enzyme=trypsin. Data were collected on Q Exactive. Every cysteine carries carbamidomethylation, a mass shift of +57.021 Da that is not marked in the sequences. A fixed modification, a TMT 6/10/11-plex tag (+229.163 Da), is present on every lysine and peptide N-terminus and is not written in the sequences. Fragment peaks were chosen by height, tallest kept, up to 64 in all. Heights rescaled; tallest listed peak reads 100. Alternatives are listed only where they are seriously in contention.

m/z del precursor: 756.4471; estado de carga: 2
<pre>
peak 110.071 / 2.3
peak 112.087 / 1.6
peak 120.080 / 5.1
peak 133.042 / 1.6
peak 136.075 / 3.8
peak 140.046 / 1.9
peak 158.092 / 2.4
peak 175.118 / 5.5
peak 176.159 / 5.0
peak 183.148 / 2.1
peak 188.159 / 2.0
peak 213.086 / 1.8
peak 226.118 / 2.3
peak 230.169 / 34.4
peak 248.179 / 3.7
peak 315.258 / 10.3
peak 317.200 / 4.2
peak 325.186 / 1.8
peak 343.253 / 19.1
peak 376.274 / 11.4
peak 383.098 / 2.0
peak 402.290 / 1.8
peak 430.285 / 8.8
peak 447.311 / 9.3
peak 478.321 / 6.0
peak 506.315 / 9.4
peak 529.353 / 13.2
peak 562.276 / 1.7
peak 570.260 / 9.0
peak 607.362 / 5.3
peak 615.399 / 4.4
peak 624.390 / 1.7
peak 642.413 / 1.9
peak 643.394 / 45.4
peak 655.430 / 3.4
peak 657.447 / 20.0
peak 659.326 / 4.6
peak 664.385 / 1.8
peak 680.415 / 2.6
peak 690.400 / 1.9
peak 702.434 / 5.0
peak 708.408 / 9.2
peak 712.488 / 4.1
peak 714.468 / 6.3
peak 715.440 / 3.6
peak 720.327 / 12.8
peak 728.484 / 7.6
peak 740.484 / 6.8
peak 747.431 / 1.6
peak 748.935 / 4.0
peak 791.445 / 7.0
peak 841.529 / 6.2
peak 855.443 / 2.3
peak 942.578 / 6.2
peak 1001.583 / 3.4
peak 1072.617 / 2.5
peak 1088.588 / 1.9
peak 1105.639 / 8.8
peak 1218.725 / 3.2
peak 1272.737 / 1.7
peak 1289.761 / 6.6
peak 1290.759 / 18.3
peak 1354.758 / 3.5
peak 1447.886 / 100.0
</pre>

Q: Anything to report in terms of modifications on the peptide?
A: Yes, the peptide has oxidation on M5.

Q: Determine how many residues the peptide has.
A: Its length is 9 residues.

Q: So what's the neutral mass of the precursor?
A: Neutral mass = 2 × (m/z − 1.00728) = 1510.880 Da.

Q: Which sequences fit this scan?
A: LYTTM[Oxidation]PIAK
Estimated confidence: almost certain

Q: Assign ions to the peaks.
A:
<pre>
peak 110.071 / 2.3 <?>
peak 112.087 / 1.6 <?>
peak 120.080 / 5.1 <?>
peak 133.042 / 1.6 <?>
peak 136.075 / 3.8 <Y immonium>
peak 140.046 / 1.9 <?>
peak 158.092 / 2.4 <?>
peak 175.118 / 5.5 <?>
peak 176.159 / 5.0 <?>
peak 183.148 / 2.1 <?>
peak 188.159 / 2.0 <?>
peak 213.086 / 1.8 <?>
peak 226.118 / 2.3 <?>
peak 230.169 / 34.4 <cleaved tag>
peak 248.179 / 3.7 <?>
peak 315.258 / 10.3 <a1>
peak 317.200 / 4.2 <?>
peak 325.186 / 1.8 <?>
peak 343.253 / 19.1 <b1>
peak 376.274 / 11.4 <y1>
peak 383.098 / 2.0 <?>
peak 402.290 / 1.8 <?>
peak 430.285 / 8.8 <y2-NH3>
peak 447.311 / 9.3 <y2>
peak 478.321 / 6.0 <a2>
peak 506.315 / 9.4 <b2>
peak 529.353 / 13.2 <?>
peak 562.276 / 1.7 <?>
peak 570.260 / 9.0 <?>
peak 607.362 / 5.3 <b3>
peak 615.399 / 4.4 <?>
peak 624.390 / 1.7 <?>
peak 642.413 / 1.9 <?>
peak 643.394 / 45.4 <?>
peak 655.430 / 3.4 <?>
peak 657.447 / 20.0 <y4>
peak 659.326 / 4.6 <?>
peak 664.385 / 1.8 <?>
peak 680.415 / 2.6 <a4>
peak 690.400 / 1.9 <b4-H2O>
peak 702.434 / 5.0 <?>
peak 708.408 / 9.2 <b4>
peak 712.488 / 4.1 <?>
peak 714.468 / 6.3 <?>
peak 715.440 / 3.6 <?>
peak 720.327 / 12.8 <?>
peak 728.484 / 7.6 <?>
peak 740.484 / 6.8 <y5-CH4SO>
peak 747.431 / 1.6 <?>
peak 748.935 / 4.0 <?>
peak 791.445 / 7.0 <b5-CH4SO>
peak 841.529 / 6.2 <y6-CH4SO>
peak 855.443 / 2.3 <b5>
peak 942.578 / 6.2 <y7-CH4SO>
peak 1001.583 / 3.4 <b7-CH4SO>
peak 1072.617 / 2.5 <b8-CH4SO>
peak 1088.588 / 1.9 <?>
peak 1105.639 / 8.8 <y8-CH4SO>
peak 1218.725 / 3.2 <?>
peak 1272.737 / 1.7 <?>
peak 1289.761 / 6.6 <?>
peak 1290.759 / 18.3 <?>
peak 1354.758 / 3.5 <?>
peak 1447.886 / 100.0 <?>
</pre>

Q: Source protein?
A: Eukaryotic translation initiation factor 3 subunit L (v1g169424, A7SDW5), residues 431 to 439; number of other genes with the same peptide: 1.

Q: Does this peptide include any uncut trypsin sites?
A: Zero missed sites.

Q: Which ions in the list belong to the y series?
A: y1, y2 and y4.

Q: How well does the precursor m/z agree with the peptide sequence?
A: A theoretical m/z of 756.4490 puts the error at -2.5 ppm.